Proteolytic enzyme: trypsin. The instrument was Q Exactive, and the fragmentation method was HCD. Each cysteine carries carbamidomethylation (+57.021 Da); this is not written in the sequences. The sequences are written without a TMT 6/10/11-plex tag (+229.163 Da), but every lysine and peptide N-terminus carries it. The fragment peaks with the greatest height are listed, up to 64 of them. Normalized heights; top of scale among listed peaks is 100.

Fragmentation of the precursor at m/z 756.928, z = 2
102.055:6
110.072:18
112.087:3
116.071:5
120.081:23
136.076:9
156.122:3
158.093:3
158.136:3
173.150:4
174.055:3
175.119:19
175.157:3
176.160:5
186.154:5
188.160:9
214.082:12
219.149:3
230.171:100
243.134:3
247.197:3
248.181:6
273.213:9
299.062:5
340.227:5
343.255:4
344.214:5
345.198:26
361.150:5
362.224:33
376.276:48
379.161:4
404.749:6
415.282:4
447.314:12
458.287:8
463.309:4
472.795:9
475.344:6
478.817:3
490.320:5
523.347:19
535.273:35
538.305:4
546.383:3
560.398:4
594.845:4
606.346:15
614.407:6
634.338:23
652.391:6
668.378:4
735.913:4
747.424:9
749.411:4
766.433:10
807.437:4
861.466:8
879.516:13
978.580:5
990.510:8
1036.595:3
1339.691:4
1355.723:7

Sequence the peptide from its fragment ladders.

The precursor, m/z 756.928 with charge state 2+, has neutral mass 1511.841 Da.

y ions: C-terminus first, starting mass water plus a proton (19.018):
y1 376.276: +357.258 = K(+229.16)
y2 523.347: +147.071 = F
y3 652.391: +129.044 = E
y4 766.433: +114.042 = N
y5 879.516: +113.083 = L/I
y6 978.580: +99.064 = V
From the end of the y ladder to the whole peptide (MH+): 534.27 = a stretch that the mass alone does not identify

Stepping through the b ions from the N-terminus, beginning from a proton (1.007):
b1 345.198: +344.191 = D with the terminal +229.16
b2 535.273: +190.075 = W(+3.99)
b3 634.338: +99.065 = V
b4 747.424: +113.086 = L/I
b5 861.466: +114.042 = N
b6 990.510: +129.044 = E
Gap between the last b ion and the whole peptide (MH+, less water): 504.33 = maybe F + K(+229.16); order not shown

Matched to DW(kyn)VLNEFK, 1511.839 Da calc. The ladders do not distinguish L from I.

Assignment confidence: good
Interpreted peaks: 376.28: y1, 523.35: y2, 652.39: y3, 766.43: y4, 879.52: y5, 978.58: y6, 345.20: b1, 535.27: b2, 634.34: b3, 747.42: b4, 861.47: b5, 990.51: b6, 749.41: y4-NH3, 606.35: a3, 102.06: imm E, 120.08: imm F, 230.17: tag ion